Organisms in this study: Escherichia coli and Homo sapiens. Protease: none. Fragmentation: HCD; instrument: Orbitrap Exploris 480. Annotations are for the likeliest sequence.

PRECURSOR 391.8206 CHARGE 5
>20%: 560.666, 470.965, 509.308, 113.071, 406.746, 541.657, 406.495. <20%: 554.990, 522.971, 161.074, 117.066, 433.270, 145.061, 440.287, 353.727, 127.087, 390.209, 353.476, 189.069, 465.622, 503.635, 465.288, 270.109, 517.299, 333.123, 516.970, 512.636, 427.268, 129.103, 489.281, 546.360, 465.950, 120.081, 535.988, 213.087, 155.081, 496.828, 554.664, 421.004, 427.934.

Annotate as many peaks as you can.
440.287 is y7²⁺; 496.828 is y8²⁺; 546.360 is y9²⁺; 470.965 is y11³⁺; 509.308 is y12³⁺; 541.657 is y13³⁺; 560.666 is y14³⁺; 145.061 is b2; 333.123 is b4; 117.066 is a2; 127.087 is int GP-CO; 155.081 is int GP; 161.074 is int GM-CO; 189.069 is int GM; 213.087 is int PD; 270.109 is int GPD

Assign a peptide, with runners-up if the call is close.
{"SGMGPDYRVLVHRARKL": "99%"}